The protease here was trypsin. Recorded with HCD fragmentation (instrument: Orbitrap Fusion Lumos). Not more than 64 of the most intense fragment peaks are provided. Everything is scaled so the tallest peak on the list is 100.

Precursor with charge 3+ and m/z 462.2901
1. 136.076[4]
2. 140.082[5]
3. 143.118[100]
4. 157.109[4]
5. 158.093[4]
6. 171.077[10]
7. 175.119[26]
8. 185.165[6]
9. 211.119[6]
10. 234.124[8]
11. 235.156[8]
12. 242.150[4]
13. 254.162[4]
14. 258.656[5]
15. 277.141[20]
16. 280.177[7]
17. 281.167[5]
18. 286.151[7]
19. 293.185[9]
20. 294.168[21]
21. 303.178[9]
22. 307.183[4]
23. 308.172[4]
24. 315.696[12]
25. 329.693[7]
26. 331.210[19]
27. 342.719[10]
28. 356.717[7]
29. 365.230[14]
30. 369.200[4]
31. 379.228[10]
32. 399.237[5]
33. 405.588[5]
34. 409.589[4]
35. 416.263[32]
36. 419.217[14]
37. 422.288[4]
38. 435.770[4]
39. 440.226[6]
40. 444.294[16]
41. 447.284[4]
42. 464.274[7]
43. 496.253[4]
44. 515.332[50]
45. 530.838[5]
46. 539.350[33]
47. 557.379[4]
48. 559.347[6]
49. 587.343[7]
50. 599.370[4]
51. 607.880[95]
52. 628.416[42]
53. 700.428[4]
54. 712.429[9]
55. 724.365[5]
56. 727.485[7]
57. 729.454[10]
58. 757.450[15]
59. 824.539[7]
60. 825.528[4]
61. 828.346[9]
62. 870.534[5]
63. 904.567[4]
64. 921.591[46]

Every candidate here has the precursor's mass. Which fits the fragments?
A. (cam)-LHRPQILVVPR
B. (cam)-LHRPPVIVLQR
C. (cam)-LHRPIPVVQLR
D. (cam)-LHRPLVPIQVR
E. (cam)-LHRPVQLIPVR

B, that is, (cam)-LHRPPVIVLQR. How many b and y ions match? 8 for A, 18 for B, 12 for C, 11 for D and 8 for E.

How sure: 85%
Peaks accounted for:
y1 175.119
y2 303.178
y3 416.263
y4 515.332
y5 628.416
y6 727.485
y7 824.539
y8 921.591
y9^2 539.350
y10^2 607.880
y10^3 405.588
b2 308.172
b3 464.274
b4^2 281.167
b5^2 329.693
b6 757.450
b6^2 379.228
b7 870.534
b7^2 435.770
y1-H2O 157.109
y1-NH3 158.093
y2-NH3 286.151
y3-NH3 399.237
y8-NH3 904.567
y9-NH3^2 530.838
y10-NH3^2 599.370
a1 143.118
a2 280.177
a6 729.454
int LQ 242.150
int RP 254.162
int HR 294.168